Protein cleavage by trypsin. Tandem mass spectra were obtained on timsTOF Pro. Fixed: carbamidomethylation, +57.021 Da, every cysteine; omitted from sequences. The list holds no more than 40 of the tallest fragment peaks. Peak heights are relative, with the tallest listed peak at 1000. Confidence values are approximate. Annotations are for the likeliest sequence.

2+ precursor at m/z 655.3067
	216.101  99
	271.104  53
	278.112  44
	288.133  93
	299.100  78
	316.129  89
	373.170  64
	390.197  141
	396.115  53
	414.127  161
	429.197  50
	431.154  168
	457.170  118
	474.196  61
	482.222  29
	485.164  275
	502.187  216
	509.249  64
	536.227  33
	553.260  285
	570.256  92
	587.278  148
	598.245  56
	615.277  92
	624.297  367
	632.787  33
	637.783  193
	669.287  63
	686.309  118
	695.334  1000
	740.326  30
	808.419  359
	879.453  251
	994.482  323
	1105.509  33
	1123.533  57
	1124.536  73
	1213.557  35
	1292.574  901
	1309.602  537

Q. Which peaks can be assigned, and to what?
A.
- int YN, 278.11
- a2+, 288.13
- b2+, 316.13
- y3-NH3+, 373.17
- y3+, 390.20
- int EDAL, 429.20
- b3+, 431.15
- a4+, 474.20
- b4+, 502.19
- y4-NH3+, 536.23
- y4+, 553.26
- a5+, 587.28
- b5+, 615.28
- y5+, 624.30
- b6+, 686.31
- y6+, 695.33
- y7+, 808.42
- y8+, 879.45
- y9+, 994.48
- y10-H2O+, 1105.51
- y10+, 1123.53
- y10+ M+1, 1124.54
- precursor+, 1309.60

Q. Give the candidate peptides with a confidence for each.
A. WEDALAAYNEK
Confidence in the match: 99%